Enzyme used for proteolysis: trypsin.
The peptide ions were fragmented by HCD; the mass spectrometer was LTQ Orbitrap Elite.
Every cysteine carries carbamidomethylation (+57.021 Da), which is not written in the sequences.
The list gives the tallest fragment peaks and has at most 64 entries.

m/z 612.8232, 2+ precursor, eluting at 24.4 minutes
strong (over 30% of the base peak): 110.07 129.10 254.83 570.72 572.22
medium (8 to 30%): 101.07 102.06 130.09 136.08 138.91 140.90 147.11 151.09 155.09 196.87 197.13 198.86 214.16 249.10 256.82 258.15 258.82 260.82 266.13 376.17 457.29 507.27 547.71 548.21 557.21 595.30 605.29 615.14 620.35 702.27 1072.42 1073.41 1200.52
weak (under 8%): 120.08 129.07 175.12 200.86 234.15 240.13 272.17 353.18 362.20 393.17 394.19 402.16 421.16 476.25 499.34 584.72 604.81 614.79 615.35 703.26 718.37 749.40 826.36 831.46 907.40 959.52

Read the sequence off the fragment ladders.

Precursor: m/z 612.8232; charge: 2+; neutral mass: 1223.632 Da.

y series, C-terminal end first, starting from the mass of water plus a proton (19.018):
y1 147.11: +128.09 = K
y3 362.20: +215.09 = a gap (could be N + T, or Q + S, in either order)
y4 476.25: +114.05 = N
y5 605.29: +129.04 = E
y6 718.37: +113.08 = L/I
y7 831.46: +113.09 = L/I
y8 959.52: +128.06 = Q
Intact peptide (MH+) less the final y ion: 265.12 = a gap (could be H + Q, in either order)

b ions: N-terminus first, starting mass one proton (1.007):
b2 266.13: +265.12 = a gap (could be H + Q, in either order)
b3 394.19: +128.06 = Q
b4 507.27: +113.08 = L/I
b5 620.35: +113.08 = L/I
b6 749.40: +129.05 = E

Result: {265.12}QLLEN{215.09}K, incomplete where a mass is shown. Mass does not tell L from I, so L stands for either.

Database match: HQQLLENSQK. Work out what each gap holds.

HQ accounts for the 265.12 gap (calc. 265.117).
SQ accounts for the 215.09 gap (calc. 215.091).
Its calculated mass is 1223.626 Da, and the precursor gives 1223.632.

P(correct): 99%
Interpreted peaks:
101.07 immonium Q
102.06 immonium E
110.07 immonium H
129.10 y1-H2O
130.09 y1-NH3
147.11 y1
249.10 b2-NH3
258.15 y2-NH3
266.13 b2
362.20 y3
376.17 b3-H2O
394.19 b3
476.25 y4
507.27 b4
605.29 y5
620.35 b5
718.37 y6
749.40 b6
831.46 y7
959.52 y8